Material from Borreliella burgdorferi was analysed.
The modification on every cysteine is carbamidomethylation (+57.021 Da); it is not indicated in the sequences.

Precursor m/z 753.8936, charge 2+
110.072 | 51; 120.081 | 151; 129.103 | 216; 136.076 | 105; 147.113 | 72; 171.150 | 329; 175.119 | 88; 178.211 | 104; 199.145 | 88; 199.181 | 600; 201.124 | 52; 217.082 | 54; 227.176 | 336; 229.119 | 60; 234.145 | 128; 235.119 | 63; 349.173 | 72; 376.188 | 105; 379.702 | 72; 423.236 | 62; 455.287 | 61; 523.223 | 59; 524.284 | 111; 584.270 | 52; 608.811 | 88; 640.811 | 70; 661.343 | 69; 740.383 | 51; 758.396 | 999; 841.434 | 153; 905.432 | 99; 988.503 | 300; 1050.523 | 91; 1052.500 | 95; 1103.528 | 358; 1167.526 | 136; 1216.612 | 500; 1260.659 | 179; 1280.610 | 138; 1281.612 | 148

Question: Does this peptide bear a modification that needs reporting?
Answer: Yes, namely oxidation on M6.

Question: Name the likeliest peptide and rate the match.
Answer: IILDFM(+15.99)PHTFTR
Confidence: secure
Could also be: none in contention

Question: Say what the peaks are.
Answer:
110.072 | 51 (imm(H)); 120.081 | 151 (imm(F)); 129.103 | 216 (none); 136.076 | 105 (none); 147.113 | 72 (none); 171.150 | 329 (none); 175.119 | 88 (y1); 178.211 | 104 (none); 199.145 | 88 (none); 199.181 | 600 (a2); 201.124 | 52 (internal LD-CO); 217.082 | 54 (none); 227.176 | 336 (b2); 229.119 | 60 (internal LD); 234.145 | 128 (none); 235.119 | 63 (internal PH); 349.173 | 72 (none); 376.188 | 105 (internal LDF); 379.702 | 72 (y6^2); 423.236 | 62 (y3); 455.287 | 61 (b4); 523.223 | 59 (internal LDFM(+15.99)); 524.284 | 111 (y4); 584.270 | 52 (y9^2); 608.811 | 88 (y10-CH4SO^2); 640.811 | 70 (y10^2); 661.343 | 69 (y5); 740.383 | 51 (y6-H2O); 758.396 | 999 (y6); 841.434 | 153 (y7-CH4SO); 905.432 | 99 (y7); 988.503 | 300 (y8-CH4SO); 1050.523 | 91 (none); 1052.500 | 95 (y8); 1103.528 | 358 (y9-CH4SO); 1167.526 | 136 (y9); 1216.612 | 500 (y10-CH4SO); 1260.659 | 179 (none); 1280.610 | 138 (y10); 1281.612 | 148 (y10+i)

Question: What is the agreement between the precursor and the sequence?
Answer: We calculate m/z 753.8923, so the error is +1.7 ppm.

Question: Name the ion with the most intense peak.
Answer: m/z 758.396 is assigned as y6, that is, the last 6 residues (PHTFTR), charge 1+.

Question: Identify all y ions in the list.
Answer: y1, y3, y4, y5, y6, y7, y8, y9 and y10.